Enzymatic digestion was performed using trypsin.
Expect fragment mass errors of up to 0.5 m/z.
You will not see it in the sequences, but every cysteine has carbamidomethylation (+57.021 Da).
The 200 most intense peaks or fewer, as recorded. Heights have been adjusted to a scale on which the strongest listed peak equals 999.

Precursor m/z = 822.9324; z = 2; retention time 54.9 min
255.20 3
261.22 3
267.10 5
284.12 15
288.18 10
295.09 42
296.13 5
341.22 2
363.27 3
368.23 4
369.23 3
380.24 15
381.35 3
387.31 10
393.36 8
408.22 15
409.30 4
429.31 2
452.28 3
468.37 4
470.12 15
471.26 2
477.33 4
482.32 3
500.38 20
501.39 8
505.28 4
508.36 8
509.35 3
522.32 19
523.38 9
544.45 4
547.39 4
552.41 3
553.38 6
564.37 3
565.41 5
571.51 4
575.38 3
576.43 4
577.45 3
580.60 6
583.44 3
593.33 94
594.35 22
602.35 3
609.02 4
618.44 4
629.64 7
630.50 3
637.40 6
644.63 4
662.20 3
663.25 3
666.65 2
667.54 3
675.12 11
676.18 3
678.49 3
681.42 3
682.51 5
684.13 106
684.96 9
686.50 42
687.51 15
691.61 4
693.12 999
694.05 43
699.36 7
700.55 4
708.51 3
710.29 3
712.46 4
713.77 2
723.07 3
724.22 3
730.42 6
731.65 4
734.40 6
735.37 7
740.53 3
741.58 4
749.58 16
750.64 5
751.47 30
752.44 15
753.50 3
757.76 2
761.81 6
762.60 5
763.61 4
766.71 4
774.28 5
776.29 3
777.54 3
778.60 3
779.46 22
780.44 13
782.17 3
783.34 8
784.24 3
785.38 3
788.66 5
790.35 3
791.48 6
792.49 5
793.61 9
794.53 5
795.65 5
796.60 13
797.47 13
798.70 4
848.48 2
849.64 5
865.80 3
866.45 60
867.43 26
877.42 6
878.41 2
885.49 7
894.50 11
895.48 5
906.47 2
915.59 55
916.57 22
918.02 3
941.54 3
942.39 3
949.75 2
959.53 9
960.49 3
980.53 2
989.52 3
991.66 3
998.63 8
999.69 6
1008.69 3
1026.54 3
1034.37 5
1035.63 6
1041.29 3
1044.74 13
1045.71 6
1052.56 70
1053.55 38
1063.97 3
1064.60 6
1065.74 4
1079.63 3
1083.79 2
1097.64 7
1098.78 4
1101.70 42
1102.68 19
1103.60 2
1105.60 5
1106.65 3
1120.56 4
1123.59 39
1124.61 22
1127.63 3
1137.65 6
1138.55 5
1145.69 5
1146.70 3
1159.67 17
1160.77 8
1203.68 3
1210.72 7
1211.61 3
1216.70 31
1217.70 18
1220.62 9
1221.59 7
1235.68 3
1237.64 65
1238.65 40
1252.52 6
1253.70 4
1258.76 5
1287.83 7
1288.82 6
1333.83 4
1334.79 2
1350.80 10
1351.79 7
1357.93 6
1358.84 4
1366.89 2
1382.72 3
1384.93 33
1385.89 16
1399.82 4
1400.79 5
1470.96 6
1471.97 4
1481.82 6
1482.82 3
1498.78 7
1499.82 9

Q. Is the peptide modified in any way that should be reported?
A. No reportable modification.

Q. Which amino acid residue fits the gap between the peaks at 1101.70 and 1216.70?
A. The observed gap, 115.00, agrees with the residue mass of aspartate (D), 115.03.

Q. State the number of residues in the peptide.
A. Residue count: 15.

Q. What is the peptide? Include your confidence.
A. FLPADGETQGELVLR
Est. probability: 99%
Other possibilities: none

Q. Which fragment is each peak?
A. 500.38 -> y4; 686.50 -> y6; 915.59 -> y8; 1101.70 -> y10; 1216.70 -> y11; 1384.93 -> y13; 693.12 -> y13^2; 684.13 -> y13-H2O^2; 501.39 -> y4+i; 687.51 -> y6+i; 916.57 -> y8+i; 1102.68 -> y10+i; 1217.70 -> y11+i; 1385.89 -> y13+i

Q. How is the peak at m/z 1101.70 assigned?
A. The m/z 1101.70 peak is y10, meaning the last 10 residues (GETQGELVLR), charge 1+.

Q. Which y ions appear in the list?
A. y4, y6, y8, y10, y11 and y13.

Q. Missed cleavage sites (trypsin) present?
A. No missed cleavages.

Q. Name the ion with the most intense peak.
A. The signal at m/z 693.12 is annotated y13^2: the last 13 residues (PADGETQGELVLR), charge 2+.